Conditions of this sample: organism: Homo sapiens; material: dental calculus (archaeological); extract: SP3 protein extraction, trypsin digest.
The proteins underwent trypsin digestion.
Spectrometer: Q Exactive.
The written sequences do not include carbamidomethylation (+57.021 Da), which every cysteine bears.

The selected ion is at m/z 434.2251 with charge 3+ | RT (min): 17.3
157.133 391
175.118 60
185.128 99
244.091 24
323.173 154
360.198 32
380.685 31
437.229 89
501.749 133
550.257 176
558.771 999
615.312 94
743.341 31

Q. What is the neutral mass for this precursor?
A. 1299.653 Da, the result of (m/z minus 1.00728) times 3.

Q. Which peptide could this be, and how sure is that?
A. ALNEIDREANR (99%)

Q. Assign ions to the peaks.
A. 558.771 = y9^2 | 157.133 = a2 | 550.257 = y9-NH3^2 | 323.173 = y5^2 | 501.749 = y8^2 | 185.128 = b2 | 615.312 = y10^2 | 437.229 = y7^2 | 175.118 = y1 | 360.198 = y3 | 743.341 = y6-NH3 | 380.685 = y6^2 | 244.091 = internal NE

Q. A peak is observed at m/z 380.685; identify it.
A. The peak at m/z 380.685 comes from y6^2, that is, the last 6 residues (DREANR), charge 2+.

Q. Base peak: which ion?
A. The m/z 558.771 peak is y9^2, meaning the last 9 residues (NEIDREANR), charge 2+.